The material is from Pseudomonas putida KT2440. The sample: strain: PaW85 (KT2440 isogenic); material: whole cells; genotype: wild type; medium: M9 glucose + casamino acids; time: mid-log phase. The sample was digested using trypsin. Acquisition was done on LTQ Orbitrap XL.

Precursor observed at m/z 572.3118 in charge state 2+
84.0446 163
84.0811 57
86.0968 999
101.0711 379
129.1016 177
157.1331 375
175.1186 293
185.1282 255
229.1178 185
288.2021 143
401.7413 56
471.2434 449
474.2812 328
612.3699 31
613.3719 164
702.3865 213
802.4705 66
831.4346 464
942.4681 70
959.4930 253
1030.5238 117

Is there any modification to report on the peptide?
No, nothing to report.

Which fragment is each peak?
175.12: y(1) +R
288.20: y(2) +I
474.28: y(3) +W
702.39: y(5) +EV
831.43: y(6) +E
959.49: y(7) +Q
1030.52: y(8) +A
185.13: b(2) +LA
942.47: y(7)-NH3
471.24: y(7)-H2O 2+
157.13: a(2)
229.12: int EV
84.04: Imm-E-H2O
86.10: Imm-L/I
101.07: Imm-Q

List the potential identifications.
LAQEEVWIR, probability 0.99

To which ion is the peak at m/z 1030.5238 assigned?
You are looking at y(8) at m/z 1030.5238, which corresponds to the last 8 residues (AQEEVWIR), charge 1+.

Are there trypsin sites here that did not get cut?
Missed sites: 0.

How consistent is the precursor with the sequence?
We calculate m/z 572.3115, so the error is +0.6 ppm.

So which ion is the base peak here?
m/z 86.0968 is Imm-L/I: the immonium ion of leucine or isoleucine.